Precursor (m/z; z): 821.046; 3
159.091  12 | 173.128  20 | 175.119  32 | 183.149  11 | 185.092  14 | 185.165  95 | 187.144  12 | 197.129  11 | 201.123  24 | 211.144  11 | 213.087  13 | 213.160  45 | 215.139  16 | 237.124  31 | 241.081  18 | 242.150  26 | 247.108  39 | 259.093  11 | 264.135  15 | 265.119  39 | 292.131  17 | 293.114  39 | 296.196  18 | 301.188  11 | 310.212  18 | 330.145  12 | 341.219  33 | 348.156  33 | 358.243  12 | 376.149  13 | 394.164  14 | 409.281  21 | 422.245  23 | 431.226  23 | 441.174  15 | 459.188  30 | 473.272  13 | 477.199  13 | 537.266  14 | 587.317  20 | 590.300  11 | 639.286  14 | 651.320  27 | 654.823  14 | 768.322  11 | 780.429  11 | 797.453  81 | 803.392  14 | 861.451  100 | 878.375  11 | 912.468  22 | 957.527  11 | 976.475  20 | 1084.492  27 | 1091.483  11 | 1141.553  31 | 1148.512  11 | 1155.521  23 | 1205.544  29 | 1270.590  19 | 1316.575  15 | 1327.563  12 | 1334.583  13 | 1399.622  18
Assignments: 422.245 y(3) +M[Oxidation]KK; 537.266 y(4) +D; 651.320 y(5) +N; 861.451 y(7) +PL; 431.226 y(7)²⁺; 976.475 y(8) +D; 1091.483 y(9) +D; 1148.512 y(10) +G; 1205.544 y(11) +G; 1334.583 y(12) +E; 878.375 y(15)²⁺ +YEE; 213.160 b(2) +VL; 341.219 b(3) +Q; 358.243 y(3)-CH4SO; 473.272 y(4)-CH4SO; 797.453 y(7)-CH4SO; 1141.553 y(11)-CH4SO; 1270.590 y(12)-CH4SO; 1316.575 y(12)-H2O; 1399.622 y(13)-CH4SO; 587.317 b(5)-H2O; 185.165 a(2)
Sequences that fit:
  VLQYTTYEEEGGDDPLNDM[Oxidation]KK 99%
Modified residues: oxidation on M19; Monoisotopic mass: 2460.1003 Da; Bond coverage: 12 of 20; Stretches of unproven order: V1-L2, Y4-T6, Y7-E9, P15-L16, M19-K21

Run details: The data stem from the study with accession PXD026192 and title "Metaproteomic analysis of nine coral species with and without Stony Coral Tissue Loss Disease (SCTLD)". The peptides come from proteins digested with trypsin. Data were collected on Orbitrap Fusion Lumos.